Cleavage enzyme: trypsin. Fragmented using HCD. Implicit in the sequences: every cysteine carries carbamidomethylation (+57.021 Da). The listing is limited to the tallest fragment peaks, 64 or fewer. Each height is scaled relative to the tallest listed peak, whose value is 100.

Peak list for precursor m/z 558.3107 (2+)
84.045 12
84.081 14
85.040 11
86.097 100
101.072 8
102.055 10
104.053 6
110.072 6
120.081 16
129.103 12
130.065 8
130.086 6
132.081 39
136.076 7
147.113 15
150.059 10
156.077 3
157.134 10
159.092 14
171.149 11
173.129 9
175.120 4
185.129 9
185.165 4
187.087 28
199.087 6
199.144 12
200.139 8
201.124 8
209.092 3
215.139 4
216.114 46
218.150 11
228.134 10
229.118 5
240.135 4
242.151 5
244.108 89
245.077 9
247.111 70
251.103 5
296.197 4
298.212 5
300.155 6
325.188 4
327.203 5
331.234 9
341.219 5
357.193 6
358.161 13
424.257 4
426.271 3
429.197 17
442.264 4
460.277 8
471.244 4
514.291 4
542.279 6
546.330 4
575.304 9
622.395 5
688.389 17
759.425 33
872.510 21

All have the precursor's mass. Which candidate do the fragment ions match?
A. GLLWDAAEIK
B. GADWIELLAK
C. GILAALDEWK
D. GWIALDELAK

Option: D; peptide: GWIALDELAK. Number of matched b and y ions: 2 for A, 4 for B, 2 for C and 10 for D.

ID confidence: 99%
Fragment assignments: 84.045 = imm E-H2O; 84.081 = imm K-NH3; 86.097 = imm L/I; 102.055 = imm E; 129.103 = y1-H2O; 130.086 = y1-NH3; 147.113 = y1; 157.134 = IA-CO internal; 159.092 = imm W; 185.129 = IA internal; 200.139 = y2-H2O; 201.124 = y2-NH3; 216.114 = a2; 218.150 = y2; 229.118 = LD internal; 244.108 = b2; 245.077 = DE internal; 298.212 = IAL internal; 300.155 = ALD internal; 331.234 = y3; 357.193 = b3; 358.161 = LDE internal; 429.197 = ALDE internal; 442.264 = y4-H2O; 460.277 = y4; 471.244 = LDEL internal; 575.304 = y5; 688.389 = y6; 759.425 = y7; 872.510 = y8